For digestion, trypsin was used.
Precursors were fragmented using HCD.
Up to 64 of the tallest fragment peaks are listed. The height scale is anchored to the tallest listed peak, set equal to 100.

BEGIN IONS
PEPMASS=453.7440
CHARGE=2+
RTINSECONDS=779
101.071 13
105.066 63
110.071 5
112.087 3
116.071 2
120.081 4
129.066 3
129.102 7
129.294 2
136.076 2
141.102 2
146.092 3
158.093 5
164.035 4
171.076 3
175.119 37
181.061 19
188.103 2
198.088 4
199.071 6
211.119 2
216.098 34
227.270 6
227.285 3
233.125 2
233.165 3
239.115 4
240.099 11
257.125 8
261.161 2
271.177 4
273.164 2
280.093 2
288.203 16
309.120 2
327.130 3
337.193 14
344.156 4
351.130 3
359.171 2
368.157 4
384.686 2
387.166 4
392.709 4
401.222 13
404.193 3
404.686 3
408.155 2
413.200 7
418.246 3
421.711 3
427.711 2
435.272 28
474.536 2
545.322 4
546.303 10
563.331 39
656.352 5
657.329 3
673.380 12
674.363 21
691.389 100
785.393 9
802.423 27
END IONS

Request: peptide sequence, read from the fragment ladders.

Precursor record: m/z 453.7440 | charge 2+ | neutral mass 905.473 Da.

Stepping through the y ions from the C-terminus, beginning from water plus a proton (19.018):
y1 175.119: +156.101 = R
y2 288.203: +113.084 = L/I
y3 435.272: +147.069 = F
y4 563.331: +128.059 = Q
y5 691.389: +128.058 = Q
MH+ minus the last y ion: 215.09 = a mass that would fit N + T, or Q + S

b series, N-terminal residue first, counted from a proton (1.007):
b2 216.098: +215.091 = a mass that would fit N + T, or Q + S
b3 344.156: +128.058 = Q

Partial sequence: [215.091]QQFLR. Mass does not tell L from I, so L stands for either.

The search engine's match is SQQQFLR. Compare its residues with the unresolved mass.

The gap of 215.091 is SQ, calculated 215.091.
Its calculated mass is 905.472 Da, and the precursor gives 905.473.

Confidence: very strong, 99%
Ion assignments: 175.119 y1 +R | 288.203 y2 +L | 435.272 y3 +F | 563.331 y4 +Q | 691.389 y5 +Q | 216.098 b2 +SQ | 344.156 b3 +Q | 158.093 y1-NH3 | 271.177 y2-NH3 | 418.246 y3-NH3 | 545.322 y4-H2O | 546.303 y4-NH3 | 674.363 y5-NH3 | 802.423 y6-NH3 | 198.088 b2-H2O | 199.071 b2-NH3 | 327.130 b3-NH3 | 188.103 a2 | 233.165 int FL-CO | 257.125 int QQ | 261.161 int FL | 404.193 int QQF | 101.071 Imm-Q | 112.087 Imm-R-NH3 | 120.081 Imm-F